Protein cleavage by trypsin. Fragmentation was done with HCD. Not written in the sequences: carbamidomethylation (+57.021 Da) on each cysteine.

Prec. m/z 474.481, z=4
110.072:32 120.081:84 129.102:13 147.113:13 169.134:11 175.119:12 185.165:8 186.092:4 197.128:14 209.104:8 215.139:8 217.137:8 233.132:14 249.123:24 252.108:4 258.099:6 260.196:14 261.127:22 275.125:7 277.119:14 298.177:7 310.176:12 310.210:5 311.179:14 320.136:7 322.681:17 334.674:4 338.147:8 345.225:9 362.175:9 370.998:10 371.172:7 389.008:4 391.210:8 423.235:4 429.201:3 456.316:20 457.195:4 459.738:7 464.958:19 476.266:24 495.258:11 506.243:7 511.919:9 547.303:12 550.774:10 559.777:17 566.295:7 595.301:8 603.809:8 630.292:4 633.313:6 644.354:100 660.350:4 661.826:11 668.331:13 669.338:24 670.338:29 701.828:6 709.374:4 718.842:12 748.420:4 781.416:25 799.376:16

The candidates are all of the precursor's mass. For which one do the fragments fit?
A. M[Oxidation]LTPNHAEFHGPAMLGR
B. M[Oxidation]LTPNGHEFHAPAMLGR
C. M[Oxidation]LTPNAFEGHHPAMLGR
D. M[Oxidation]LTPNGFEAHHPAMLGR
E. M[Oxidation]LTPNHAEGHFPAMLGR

Candidate D: M[Oxidation]LTPNGFEAHHPAMLGR. Number of matched b and y ions: 11 for A, 13 for B, 14 for C, 18 for D and 11 for E.

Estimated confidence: very high, 99%
Assignments: 110.072 is Imm-H | 120.081 is Imm-F | 175.119 is y1 | 197.128 is b2-CH4SO | 209.104 is int AH | 215.139 is int LT | 233.132 is a2 | 249.123 is int FE-CO | 261.127 is b2 | 275.125 is int HH | 277.119 is int FE | 298.177 is b3-CH4SO | 320.136 is int EAH-H2O | 322.681 is y6^2 | 338.147 is int EAH | 345.225 is y3 | 362.175 is b3 | 391.210 is y7^2 | 459.738 is y8^2 | 476.266 is y4 | 495.258 is y9^2 | 511.919 is y14^3 | 547.303 is y5 | 550.774 is y10-H2O^2 | 559.777 is y10^2 | 566.295 is b6-CH4SO | 630.292 is b6 | 633.313 is y11^2 | 644.354 is y6 | 661.826 is y12^2 | 718.842 is y13^2 | 781.416 is y7